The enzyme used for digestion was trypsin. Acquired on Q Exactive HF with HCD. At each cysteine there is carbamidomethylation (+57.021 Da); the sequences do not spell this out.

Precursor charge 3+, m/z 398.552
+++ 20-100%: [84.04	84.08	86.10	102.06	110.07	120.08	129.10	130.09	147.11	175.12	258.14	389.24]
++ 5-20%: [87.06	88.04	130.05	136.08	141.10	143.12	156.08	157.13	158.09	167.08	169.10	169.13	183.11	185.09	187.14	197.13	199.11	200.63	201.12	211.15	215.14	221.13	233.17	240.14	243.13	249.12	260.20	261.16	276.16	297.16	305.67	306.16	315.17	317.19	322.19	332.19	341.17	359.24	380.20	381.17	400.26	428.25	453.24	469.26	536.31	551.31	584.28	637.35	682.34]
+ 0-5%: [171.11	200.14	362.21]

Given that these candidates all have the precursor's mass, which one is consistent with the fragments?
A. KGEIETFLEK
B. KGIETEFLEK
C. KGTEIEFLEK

Answer: A (KGEIETFLEK). Matched b and y ion counts: 7 for A, 5 for B and 4 for C.

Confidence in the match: 99%
Labelled peaks:
m/z 84.04: imm E-H2O
m/z 84.08: imm K-NH3
m/z 86.10: imm L/I
m/z 102.06: imm E
m/z 120.08: imm F
m/z 129.10: y1-H2O
m/z 130.09: y1-NH3
m/z 147.11: y1
m/z 169.10: b2-NH3
m/z 215.14: internal EI-CO
m/z 221.13: internal TF-CO
m/z 233.17: internal FL-CO
m/z 243.13: internal EI
m/z 249.12: internal TF
m/z 258.14: y2-H2O
m/z 261.16: internal FL
m/z 276.16: y2
m/z 297.16: b3-H2O
m/z 315.17: b3
m/z 362.21: internal TFL
m/z 389.24: y3
m/z 400.26: a4
m/z 428.25: b4
m/z 536.31: y4
m/z 637.35: y5